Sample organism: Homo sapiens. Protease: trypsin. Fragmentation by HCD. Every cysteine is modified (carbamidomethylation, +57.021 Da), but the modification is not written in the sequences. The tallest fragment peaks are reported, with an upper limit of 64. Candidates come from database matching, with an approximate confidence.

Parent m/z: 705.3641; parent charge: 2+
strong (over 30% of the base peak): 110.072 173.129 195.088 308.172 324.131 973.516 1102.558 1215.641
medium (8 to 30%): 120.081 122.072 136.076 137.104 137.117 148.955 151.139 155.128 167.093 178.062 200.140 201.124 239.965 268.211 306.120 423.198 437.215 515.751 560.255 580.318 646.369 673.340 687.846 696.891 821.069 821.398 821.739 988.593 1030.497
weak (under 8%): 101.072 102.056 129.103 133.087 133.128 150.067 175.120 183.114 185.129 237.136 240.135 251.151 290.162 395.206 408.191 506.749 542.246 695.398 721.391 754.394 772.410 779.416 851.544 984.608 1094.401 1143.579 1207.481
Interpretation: GHLEPTELLMNR
Certainty: 90%
PTMs: none
Calculated monoisotopic mass: 1408.7133 Da
Precursor error: +0.3 ppm
Bonds covered: 5 of 11
Protein match: Zinc finger E-box-binding homeobox 2 (ZEB2, O60315)
Residues: 1099-1110
Organism: Homo sapiens
Neutral mass: 1408.714 Da
Order not fixed by the main ion series: G1-H2, P5-E7, L8-N11
Peak labels: b2 = 195.088 | y8 = 973.516 | imm. H = 110.072 | b3 = 308.172 | y9 = 1102.558 | y10 = 1215.641 | b4 = 437.215 | a2 = 167.093 | y5 = 646.369 | b3-18 = 290.162 | HL internal = 251.151 | y1 = 175.120 | imm. E = 102.056